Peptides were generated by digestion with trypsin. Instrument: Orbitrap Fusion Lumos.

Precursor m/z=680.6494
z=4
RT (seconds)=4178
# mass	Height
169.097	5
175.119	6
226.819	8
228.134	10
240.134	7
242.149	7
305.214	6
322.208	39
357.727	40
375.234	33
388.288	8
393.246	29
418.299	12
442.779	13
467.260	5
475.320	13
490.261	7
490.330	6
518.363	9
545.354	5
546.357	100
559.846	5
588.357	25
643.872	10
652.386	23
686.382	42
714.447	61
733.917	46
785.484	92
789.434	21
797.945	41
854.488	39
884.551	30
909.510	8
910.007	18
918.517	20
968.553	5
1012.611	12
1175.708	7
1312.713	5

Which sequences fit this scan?
[TMTpro]-IGAPAAVQIQYQGK[TMTpro]PVDLSR 99%

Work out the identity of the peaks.
m/z 169.097: int AP
m/z 175.119: y1
m/z 228.134: int VQ
m/z 240.134: int APA
m/z 242.149: int QI
m/z 305.214: cleaved tag
m/z 375.234: y3
m/z 418.299: b1
m/z 467.260: int PAAVQ
m/z 475.320: b2
m/z 490.261: y4
m/z 490.330: int GK[TMTpro]
m/z 518.363: a3
m/z 546.357: b3
m/z 559.846: y7++
m/z 588.357: y8++
m/z 643.872: y9-NH3++
m/z 652.386: y9++
m/z 686.382: y6
m/z 714.447: b5
m/z 733.917: y10++
m/z 785.484: b6
m/z 789.434: y11-NH3++
m/z 797.945: y11++
m/z 854.488: y12++
m/z 884.551: b7
m/z 909.510: y13-H2O++
m/z 910.007: y13-NH3++
m/z 918.517: y13++
m/z 1012.611: b8
m/z 1175.708: y8